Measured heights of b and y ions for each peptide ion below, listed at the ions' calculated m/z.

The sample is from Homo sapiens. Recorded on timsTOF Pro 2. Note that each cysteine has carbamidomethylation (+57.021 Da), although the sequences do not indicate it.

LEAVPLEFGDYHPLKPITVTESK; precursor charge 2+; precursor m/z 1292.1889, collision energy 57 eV
243.134 609 b2+
314.171 739 b3+
464.235 909 y4+
623.376 999 b6+
664.351 519 y6+
874.488 440 y8+
1212.720 290 y11+

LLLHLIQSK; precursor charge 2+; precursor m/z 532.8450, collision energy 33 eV
227.175 210 b2+
234.145 241 y2+
362.203 389 y3+
475.287 319 y4+
477.318 870 b4+
588.372 999 y5+
590.402 187 b5+
703.487 249 b6+
725.430 691 y6+
831.545 224 b7+
838.515 400 y7+
951.599 185 y8+

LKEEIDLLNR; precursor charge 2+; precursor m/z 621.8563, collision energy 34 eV
371.229 200 b3+
402.246 324 y3+
500.271 198 b4+
515.330 160 y4+
613.356 146 b5+
630.357 538 y5+
728.383 162 b6+
743.441 781 y6+
841.467 101 b7+
872.484 470 y7+
1001.526 999 y8+
1129.621 236 y9+

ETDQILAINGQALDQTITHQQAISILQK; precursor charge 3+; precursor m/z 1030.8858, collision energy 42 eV
474.183 235 b4+
587.267 330 b5+
588.372 536 y5+
633.862 999 y11++
700.351 624 b6+
771.388 448 b7+
804.957 727 y14++
1018.560 617 y18++
1047.071 859 y19++
1104.093 595 y20++
1196.153 646 y22++
1252.695 720 y23++
1430.780 463 y26++

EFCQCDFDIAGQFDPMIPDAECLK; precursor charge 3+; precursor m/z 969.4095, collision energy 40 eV
416.697 419 y7++
420.228 498 y3+
587.286 999 y10++
620.307 212 y5+
644.799 353 y11++
718.333 564 y12++
725.238 219 b5+
735.334 294 y6+
810.873 274 y14++
832.387 815 y7+
840.265 415 b6+
902.934 501 y16++
945.471 392 y8+
987.333 247 b7+
1076.511 364 y9+
1102.360 168 b8+
1173.564 313 y10+
1215.445 286 b9+
1286.482 133 b10+
1288.591 290 y11+
1435.660 329 y12+
1471.562 192 b12+

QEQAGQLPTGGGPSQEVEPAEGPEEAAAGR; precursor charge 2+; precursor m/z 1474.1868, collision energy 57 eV
642.284 999 b6+
755.368 556 b7+
800.390 454 y8+
852.421 988 b8+
857.411 659 y9+
953.469 363 b9+
1154.544 284 y12+

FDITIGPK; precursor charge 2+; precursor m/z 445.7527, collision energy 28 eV
244.166 740 y2+
263.103 798 b2+
301.187 582 y3+
414.271 496 y4+
477.234 496 b4+
515.319 668 y5+
628.403 999 y6+
743.430 927 y7+